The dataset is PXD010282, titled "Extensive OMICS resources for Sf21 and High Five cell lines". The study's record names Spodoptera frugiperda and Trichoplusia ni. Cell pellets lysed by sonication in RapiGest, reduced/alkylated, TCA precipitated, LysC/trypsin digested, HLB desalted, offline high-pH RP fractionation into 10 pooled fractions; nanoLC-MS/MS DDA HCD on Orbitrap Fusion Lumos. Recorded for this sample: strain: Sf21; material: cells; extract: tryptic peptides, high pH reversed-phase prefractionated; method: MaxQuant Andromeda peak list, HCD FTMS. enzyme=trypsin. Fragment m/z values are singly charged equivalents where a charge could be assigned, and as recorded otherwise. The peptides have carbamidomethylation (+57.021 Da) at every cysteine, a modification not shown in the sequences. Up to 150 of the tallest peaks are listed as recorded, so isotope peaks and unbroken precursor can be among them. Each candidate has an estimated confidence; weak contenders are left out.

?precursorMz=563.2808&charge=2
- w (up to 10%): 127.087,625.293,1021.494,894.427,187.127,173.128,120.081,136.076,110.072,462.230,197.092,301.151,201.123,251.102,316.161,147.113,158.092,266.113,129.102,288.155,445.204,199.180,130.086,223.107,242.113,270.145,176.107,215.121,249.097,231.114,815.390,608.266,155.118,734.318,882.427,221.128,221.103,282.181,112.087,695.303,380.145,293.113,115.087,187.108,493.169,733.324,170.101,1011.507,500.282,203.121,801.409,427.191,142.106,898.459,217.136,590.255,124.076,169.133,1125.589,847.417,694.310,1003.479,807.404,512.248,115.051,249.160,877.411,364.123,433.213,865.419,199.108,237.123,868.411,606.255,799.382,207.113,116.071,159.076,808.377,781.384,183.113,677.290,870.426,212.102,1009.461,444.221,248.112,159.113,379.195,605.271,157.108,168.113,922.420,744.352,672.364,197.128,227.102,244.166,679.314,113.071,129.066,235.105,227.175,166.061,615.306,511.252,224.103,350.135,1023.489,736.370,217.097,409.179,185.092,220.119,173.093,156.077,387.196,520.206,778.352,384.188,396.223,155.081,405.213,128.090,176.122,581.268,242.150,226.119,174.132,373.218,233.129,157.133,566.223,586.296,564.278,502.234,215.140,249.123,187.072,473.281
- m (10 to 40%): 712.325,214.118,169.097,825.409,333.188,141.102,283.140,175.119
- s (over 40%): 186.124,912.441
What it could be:
1. NVSLSYEGTR (near certain)
Modified residues: none; Elemental formula: C47H76N14O18; Calculated mass: 1124.5462 Da; Precursor error: +0.8 ppm; Explained intensity: 75%; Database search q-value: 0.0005; Residues whose order the peaks leave open: G8-T9
Assigned peaks:
112.087,imm(R-NH3)
136.076,imm(Y)
157.108,y1-H2O
158.092,y1-NH3
159.076,internal-GT
159.113,internal-VS-CO
169.097,internal-VS-H2O
170.101,internal-VS-H2O 13C
173.128,internal-SL-CO
174.132,internal-SL-CO 13C
175.119,y1
176.122,y1 13C
183.113,internal-SL-H2O
186.124,a2
187.072,internal-EG
187.108,internal-VS
187.127,a2 13C
197.092,b2-NH3
201.123,internal-SL
214.118,b2
215.121,b2 13C
223.107,internal-SY-CO
251.102,internal-SY
270.145,internal-SLS-H2O
283.140,b3-H2O
288.155,internal-SLS
293.113,internal-YE
301.151,b3
316.161,y3-NH3
333.188,y3
350.135,internal-YEG
380.145,internal-SYE
396.223,b4-H2O
444.221,y4-H2O
445.204,y4-NH3
462.230,y4
608.266,y5-NH3
625.293,y5
694.310,y6-H2O
695.303,y6-NH3
712.325,y6
807.404,y7-H2O
808.377,y7-NH3
825.409,y7
894.427,y8-H2O
912.441,y8
1011.507,y9